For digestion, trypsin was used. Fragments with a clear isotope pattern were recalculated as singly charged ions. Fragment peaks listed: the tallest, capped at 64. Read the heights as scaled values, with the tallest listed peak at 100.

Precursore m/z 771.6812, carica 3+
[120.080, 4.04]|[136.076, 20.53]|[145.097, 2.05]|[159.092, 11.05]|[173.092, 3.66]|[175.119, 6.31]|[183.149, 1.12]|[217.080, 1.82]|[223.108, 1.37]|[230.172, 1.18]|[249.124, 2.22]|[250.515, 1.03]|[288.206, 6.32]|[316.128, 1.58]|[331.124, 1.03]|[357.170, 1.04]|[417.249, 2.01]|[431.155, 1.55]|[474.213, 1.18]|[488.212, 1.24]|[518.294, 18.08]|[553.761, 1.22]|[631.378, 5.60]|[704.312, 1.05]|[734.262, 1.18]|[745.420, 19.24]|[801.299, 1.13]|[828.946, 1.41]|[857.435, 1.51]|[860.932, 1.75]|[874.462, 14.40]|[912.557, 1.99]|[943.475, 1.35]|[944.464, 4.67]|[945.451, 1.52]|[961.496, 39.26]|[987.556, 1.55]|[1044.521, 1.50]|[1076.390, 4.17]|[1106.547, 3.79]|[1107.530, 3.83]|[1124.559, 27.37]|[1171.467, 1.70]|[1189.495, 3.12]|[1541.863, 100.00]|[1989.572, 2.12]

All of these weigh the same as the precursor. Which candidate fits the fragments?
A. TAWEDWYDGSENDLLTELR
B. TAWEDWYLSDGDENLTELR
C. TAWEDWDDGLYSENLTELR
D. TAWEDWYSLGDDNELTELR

C.

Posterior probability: 0.99
Ions assigned: [(136.076, "Imm-Y"), (145.097, "a2"), (159.092, "Imm-W"), (173.092, "b2"), (175.119, "y1"), (217.080, "int(SE)"), (288.206, "y2"), (316.128, "int(WE)"), (331.124, "int(SEN)"), (417.249, "y3"), (431.155, "int(WED)"), (488.212, "b4"), (518.294, "y4"), (631.378, "y5"), (745.420, "y6"), (857.435, "y7-NH3"), (874.462, "y7"), (944.464, "y8-NH3"), (961.496, "y8"), (1076.390, "b9"), (1106.547, "y9-H2O"), (1107.530, "y9-NH3"), (1124.559, "y9"), (1171.467, "b10-H2O")]